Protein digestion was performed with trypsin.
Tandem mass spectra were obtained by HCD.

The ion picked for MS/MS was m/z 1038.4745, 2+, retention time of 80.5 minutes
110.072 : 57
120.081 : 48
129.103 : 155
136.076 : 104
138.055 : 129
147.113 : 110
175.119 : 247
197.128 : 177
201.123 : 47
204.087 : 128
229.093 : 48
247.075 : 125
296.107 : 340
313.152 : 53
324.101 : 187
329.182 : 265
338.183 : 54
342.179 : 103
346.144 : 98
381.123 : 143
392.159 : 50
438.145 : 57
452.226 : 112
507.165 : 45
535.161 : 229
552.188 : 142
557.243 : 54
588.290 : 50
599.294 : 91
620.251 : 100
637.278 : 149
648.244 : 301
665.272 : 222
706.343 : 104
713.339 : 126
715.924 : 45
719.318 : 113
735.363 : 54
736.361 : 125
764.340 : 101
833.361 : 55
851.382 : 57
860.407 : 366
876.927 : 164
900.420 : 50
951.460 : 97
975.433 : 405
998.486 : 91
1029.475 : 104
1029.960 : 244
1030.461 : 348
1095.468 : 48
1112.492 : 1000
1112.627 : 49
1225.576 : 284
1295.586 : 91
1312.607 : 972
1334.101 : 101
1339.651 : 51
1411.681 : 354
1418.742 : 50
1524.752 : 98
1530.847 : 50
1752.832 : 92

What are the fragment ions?
175.119 [y1 +R]; 338.183 [y2 +Y]; 452.226 [y3 +N]; 599.294 [y4 +F]; 713.339 [y5 +N]; 860.407 [y6 +F]; 975.433 [y7 +D]; 1112.492 [y8 +H]; 1225.576 [y9 +I]; 1312.607 [y10 +S]; 1411.681 [y11 +V]; 706.343 [y11^2]; 1524.752 [y12 +L]; 1752.832 [y15 +GGN]; 876.927 [y15^2]; 324.101 [b2 +C[Carbamidomethyl]Y]; 381.123 [b3 +G]; 438.145 [b4 +G]; 552.188 [b5 +N]; 665.272 [b6 +L]; 764.340 [b7 +V]; 1095.468 [y8-17]; 1295.586 [y10-17]; 535.161 [b5-17]; 648.244 [b6-17]; 833.361 [b8-18]; 296.107 [a2]; 637.278 [a6]; 1029.475 [p-18^2]; 1029.960 [p-17^2]; 201.123 [int SI]; 229.093 [int GGN]; 342.179 [int GGNL]; 392.159 [int YGGN]; 110.072 [imm(H)]; 120.081 [imm(F)]; 136.076 [imm(Y)]; 1030.461 [p-17^2 M+1]

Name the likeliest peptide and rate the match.
C[Carbamidomethyl]YGGNLVSIHDFNFNYR
Certainty: very high

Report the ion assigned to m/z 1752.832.
Ion y15 is the peak at m/z 1752.832: the last 15 residues (GGNLVSIHDFNFNYR), charge 1+.

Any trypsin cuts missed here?
There are none.

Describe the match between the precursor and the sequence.
The calculated m/z comes out at 1038.4732, for an error of +1.2 ppm.

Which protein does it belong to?
Proteoglycan 3 (PRG3, Q9Y2Y8), residues 131 to 147.